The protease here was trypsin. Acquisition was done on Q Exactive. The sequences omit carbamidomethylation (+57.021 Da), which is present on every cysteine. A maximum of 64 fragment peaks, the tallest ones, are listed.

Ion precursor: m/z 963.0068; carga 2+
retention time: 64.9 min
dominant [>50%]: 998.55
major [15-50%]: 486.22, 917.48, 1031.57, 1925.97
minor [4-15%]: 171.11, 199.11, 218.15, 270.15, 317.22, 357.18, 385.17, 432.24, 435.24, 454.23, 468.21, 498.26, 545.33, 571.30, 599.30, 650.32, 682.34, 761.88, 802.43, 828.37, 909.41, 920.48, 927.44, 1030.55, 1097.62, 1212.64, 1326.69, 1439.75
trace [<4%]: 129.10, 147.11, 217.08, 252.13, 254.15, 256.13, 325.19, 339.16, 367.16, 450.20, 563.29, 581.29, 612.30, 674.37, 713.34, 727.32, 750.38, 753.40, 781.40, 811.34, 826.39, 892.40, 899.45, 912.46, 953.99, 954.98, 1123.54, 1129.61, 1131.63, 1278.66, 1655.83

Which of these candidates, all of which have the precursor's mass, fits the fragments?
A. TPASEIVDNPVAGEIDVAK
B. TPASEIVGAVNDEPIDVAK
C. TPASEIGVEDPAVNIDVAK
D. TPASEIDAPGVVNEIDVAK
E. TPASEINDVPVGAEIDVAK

Answer E: TPASEINDVPVGAEIDVAK. Tally of matched b and y ions: 19 for A, 14 for B, 14 for C, 15 for D and 23 for E.

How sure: 90%
Ion assignments: {"y1-H2O": 129.10, "y1": 147.11, "a2": 171.11, "b2": 199.11, "internal-SE": 217.08, "y2": 218.15, "b3-H2O": 252.13, "internal-PVG": 254.15, "internal-PAS": 256.13, "b3": 270.15, "y3": 317.22, "internal-PVGA": 325.19, "b4-H2O": 339.16, "b4": 357.18, "internal-PASE": 385.17, "y4": 432.24, "internal-PVGAE": 454.23, "b5-H2O": 468.21, "b5": 486.22, "internal-PASEI": 498.26, "y5": 545.33, "a6": 571.30, "b6-H2O": 581.29, "b6": 599.30, "internal-PASEIN": 612.30, "y6": 674.37, "b7": 713.34, "y8": 802.43, "b8-NH3": 811.34, "b8": 828.37, "a9": 899.45, "y18(2+)": 912.46, "b9": 927.44, "precursor-H2O(2+)": 953.99, "y10": 998.55, "y11": 1097.62, "b11": 1123.54, "y12": 1212.64, "y13": 1326.69, "y14": 1439.75, "y16": 1655.83}